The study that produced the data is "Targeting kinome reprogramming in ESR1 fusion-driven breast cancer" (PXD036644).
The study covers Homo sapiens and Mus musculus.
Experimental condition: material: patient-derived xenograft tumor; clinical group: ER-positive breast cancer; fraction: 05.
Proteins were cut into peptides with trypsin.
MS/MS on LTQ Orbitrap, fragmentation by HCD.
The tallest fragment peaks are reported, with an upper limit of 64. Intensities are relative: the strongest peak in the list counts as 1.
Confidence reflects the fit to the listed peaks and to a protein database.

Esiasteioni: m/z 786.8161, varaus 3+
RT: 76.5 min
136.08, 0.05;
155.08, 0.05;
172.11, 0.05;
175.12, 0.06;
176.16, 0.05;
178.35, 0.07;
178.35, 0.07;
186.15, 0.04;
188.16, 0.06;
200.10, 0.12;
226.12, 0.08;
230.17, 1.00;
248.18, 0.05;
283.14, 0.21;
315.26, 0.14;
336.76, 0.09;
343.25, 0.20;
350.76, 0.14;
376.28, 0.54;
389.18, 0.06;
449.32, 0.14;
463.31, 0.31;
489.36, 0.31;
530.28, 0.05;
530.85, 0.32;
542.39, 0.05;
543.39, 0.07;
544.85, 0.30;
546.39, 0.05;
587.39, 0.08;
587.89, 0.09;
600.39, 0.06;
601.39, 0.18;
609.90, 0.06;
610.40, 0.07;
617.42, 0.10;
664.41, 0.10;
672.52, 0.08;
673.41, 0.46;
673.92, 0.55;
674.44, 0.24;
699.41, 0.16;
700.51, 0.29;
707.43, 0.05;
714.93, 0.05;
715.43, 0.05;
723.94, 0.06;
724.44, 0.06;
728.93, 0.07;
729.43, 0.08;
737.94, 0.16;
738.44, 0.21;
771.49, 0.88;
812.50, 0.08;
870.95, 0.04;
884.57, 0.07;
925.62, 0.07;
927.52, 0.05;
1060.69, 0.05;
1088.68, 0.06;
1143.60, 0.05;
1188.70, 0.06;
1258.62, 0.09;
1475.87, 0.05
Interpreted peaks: 376.28 [y1], 489.36 [y2], 617.42 [y3], 601.39 [y9 2+], 600.39 [y3-NH3], 230.17 [whole tag]
Proposed peptides: {"(+229.16)-K(+229.16)NPMVETLGTVLQLK(+229.16)": "very low", "(+229.16)-LLMALLEK(+229.16)SAVP(+15.99)NQK(+229.16)": "very low"}
Different peptides fit this precursor.
Precursor neutral mass: 2357.426 Da